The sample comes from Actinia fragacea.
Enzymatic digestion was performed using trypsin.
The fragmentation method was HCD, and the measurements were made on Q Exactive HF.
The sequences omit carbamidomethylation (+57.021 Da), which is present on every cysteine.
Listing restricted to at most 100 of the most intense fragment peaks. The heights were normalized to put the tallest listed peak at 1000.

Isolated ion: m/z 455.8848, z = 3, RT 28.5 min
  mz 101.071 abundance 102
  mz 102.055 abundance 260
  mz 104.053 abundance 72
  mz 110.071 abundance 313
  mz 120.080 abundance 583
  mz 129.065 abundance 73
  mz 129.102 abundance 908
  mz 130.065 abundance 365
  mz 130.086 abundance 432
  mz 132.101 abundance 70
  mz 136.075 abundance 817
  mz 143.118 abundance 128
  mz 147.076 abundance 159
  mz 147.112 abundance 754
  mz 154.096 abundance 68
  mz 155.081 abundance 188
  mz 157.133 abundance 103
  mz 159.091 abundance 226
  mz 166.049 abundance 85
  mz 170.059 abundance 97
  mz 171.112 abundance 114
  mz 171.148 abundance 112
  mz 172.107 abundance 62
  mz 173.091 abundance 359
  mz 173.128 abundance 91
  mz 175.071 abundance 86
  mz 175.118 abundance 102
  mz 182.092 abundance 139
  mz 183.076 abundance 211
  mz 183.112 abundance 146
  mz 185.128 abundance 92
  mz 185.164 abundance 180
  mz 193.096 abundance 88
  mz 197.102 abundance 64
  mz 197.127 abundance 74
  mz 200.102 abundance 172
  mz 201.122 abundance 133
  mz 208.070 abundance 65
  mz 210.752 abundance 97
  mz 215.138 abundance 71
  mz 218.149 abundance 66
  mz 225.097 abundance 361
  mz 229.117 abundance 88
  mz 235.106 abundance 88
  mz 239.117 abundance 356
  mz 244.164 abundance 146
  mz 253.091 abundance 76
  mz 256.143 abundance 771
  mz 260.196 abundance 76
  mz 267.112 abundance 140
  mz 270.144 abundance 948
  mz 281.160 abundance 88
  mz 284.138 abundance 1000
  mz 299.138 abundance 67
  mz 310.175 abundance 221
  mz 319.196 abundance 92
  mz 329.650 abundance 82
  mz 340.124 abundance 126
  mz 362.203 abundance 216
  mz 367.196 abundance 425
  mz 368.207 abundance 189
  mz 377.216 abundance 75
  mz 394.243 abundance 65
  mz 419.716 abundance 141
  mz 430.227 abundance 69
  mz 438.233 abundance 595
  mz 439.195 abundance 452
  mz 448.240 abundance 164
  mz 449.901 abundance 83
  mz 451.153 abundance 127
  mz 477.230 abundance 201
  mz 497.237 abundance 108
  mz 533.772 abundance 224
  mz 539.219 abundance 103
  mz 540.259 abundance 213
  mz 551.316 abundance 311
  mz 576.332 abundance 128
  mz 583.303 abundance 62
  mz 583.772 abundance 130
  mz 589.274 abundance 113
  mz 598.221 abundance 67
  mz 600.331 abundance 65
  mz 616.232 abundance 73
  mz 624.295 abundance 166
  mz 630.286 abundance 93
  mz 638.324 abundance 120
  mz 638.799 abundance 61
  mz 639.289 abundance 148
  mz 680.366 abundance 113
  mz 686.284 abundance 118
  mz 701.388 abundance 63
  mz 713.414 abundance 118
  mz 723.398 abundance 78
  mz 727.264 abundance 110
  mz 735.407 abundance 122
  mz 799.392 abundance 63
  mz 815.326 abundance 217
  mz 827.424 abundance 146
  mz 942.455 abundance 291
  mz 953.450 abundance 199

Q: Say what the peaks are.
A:
| m/z | ion |
|---|---|
| 147.112 | y1 +K |
| 310.175 | y2 +Y |
| 367.196 | y3 +G |
| 438.233 | y4 +A |
| 551.316 | y5 +L |
| 827.424 | y7 +FE |
| 942.455 | y8 +D |
| 540.259 | y9^2 +H |
| 583.772 | y10^2 +S |
| 200.102 | b2 +AQ |
| 539.219 | b5 +SHD |
| 686.284 | b6 +F |
| 815.326 | b7 +E |
| 129.102 | y1-18 |
| 130.086 | y1-17 |
| 147.076 | y2-17^2 |
| 638.799 | y11-18^2 |
| 639.289 | y11-17^2 |
| 182.092 | b2-18 |
| 183.076 | b2-17 |
| 172.107 | a2 |
| 340.124 | SHD internal |
| 101.071 | imm Q |
| 102.055 | imm E |
| 110.071 | imm H |
| 120.080 | imm F |
| 136.075 | imm Y |

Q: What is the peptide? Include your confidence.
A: {"AQSHDFELAGYK": "firm"}

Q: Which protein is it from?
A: Beta-ureidopropionase (LOC116289666, A0A6P8HIQ9, Actinia tenebrosa), residues 62 to 73.